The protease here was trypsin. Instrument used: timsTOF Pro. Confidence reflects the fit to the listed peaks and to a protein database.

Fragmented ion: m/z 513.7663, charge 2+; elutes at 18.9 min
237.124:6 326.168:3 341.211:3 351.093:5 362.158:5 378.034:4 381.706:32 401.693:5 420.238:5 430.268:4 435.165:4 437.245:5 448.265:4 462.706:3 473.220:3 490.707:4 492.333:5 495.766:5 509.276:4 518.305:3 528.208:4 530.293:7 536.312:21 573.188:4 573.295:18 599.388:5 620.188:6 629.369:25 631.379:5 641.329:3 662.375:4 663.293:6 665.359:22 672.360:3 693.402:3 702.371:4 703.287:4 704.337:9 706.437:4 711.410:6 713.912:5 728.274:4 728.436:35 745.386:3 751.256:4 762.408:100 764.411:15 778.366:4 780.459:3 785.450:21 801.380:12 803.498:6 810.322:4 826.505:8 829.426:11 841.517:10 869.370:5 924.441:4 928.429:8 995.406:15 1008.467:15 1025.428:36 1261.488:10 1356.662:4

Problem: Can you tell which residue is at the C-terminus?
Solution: It is arginine (R).

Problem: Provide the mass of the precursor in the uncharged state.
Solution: From (m/z − 1.00728) × 2 we get 1025.518 Da.

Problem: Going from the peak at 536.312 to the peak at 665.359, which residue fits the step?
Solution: The gap is 129.047, which matches glutamate (E), residue mass 129.043.

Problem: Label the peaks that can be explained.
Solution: y3 437.245 | y4 536.312 | y5 665.359 | y6 762.408 | y6++ 381.706 | y4-H2O 518.305 | int. PEV 326.168

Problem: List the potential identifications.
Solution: TYPEVYVR (confidence 0.99)